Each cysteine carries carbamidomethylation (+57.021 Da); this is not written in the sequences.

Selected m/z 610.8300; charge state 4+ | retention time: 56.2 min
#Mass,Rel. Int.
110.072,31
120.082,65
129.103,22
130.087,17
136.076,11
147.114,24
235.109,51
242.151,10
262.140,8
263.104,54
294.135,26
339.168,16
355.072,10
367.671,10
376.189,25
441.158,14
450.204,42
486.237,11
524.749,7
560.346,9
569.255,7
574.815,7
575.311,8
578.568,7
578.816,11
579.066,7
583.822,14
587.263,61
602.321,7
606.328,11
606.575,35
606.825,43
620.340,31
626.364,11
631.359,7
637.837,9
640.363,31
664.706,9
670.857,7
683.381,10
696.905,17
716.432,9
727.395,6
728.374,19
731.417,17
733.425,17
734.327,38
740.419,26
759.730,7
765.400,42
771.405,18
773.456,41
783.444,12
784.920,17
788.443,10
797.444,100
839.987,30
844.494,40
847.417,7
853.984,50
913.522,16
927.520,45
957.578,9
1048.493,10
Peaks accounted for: {"H immonium": 110.072, "F immonium": 120.082, "y1-H2O": 129.103, "y1-NH3": 130.087, "y1": 147.114, "internal-LQ": 242.151, "y2": 262.140, "y5++": 294.135, "y6++": 367.671, "b7-H2O++": 376.189, "internal-HGMD": 441.158, "y4": 450.204, "y9++": 524.749, "y5-H2O": 569.255, "b10-H2O++": 574.815, "b10-NH3++": 575.311, "y20++++": 578.568, "y20++++ isotope": 578.816, "y20++++ 2nd isotope": 579.066, "b10++": 583.822, "y5": 587.263, "precursor-H2O++++": 606.328, "precursor-NH3++++": 606.575, "precursor-NH3++++ isotope": 606.825, "b11-H2O++": 631.359, "y11++": 637.837, "b11++": 640.363, "b18+++": 683.381, "b12++": 696.905, "b13-H2O++": 731.417, "y6": 734.327, "b13++": 740.419, "b20+++": 765.400, "b14-H2O++": 788.443, "b14++": 797.444, "y7": 847.417, "b15++": 853.984, "b16++": 927.520, "y9": 1048.493}
Suggested sequence: EGERPSLRLQLLSNLFHGMDK 99%
Mods: none
Explained intensity: 67%
Bond coverage: 12 of 20
Taxon: Homo sapiens
Stretches of unproven order: G2-Q10

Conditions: The analysed material came from Homo sapiens. Digest: trypsin. Fragmentation used: HCD.